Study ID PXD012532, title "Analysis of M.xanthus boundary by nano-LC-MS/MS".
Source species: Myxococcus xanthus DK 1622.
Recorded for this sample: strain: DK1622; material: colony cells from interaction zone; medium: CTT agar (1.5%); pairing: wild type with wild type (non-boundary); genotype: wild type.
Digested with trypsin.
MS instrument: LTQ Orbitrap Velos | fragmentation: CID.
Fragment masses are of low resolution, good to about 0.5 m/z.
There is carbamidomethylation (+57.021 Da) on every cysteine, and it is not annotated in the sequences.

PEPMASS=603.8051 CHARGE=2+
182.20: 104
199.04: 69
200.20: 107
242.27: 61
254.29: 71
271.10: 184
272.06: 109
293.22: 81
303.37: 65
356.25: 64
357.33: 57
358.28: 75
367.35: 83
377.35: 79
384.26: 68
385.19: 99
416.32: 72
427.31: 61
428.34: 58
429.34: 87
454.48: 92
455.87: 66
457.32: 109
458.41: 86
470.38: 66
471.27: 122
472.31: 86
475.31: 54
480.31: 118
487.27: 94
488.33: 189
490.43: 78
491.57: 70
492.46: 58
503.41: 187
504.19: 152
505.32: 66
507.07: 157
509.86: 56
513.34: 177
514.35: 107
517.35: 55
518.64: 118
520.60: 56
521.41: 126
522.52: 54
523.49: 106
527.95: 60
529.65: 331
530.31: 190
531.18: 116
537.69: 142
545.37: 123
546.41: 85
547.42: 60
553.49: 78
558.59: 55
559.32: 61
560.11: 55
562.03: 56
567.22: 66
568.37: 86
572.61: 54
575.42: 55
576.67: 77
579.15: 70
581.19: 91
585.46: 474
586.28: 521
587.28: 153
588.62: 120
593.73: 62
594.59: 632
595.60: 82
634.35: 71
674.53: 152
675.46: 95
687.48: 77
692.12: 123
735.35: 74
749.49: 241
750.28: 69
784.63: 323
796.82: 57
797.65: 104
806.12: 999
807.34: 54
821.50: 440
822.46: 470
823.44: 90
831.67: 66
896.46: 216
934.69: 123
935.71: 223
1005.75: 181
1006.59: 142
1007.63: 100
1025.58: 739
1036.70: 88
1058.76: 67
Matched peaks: 182.20: y1 | 634.35: y5 | 735.35: y6 | 822.46: y7 | 1036.70: y9 | 385.19: b4 | 797.65: b8 | 896.46: b9 | 1025.58: b10 | 293.22: y2-18 | 254.29: b3-18 | 367.35: b4-18 | 594.59: prec-18^2+ | 823.44: y7 isotope
Call: GITISTSHVEY 0.99
Modifications: none
Formula: C53H83N13O19
Precursor error: +2.3 ppm
Share of listed intensity explained: 21%
Cleavages seen: 7 of 10
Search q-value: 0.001
Observed mass: 1205.596 Da
Order not fixed by the main ion series: G1-I2, T3-I4, S7-H8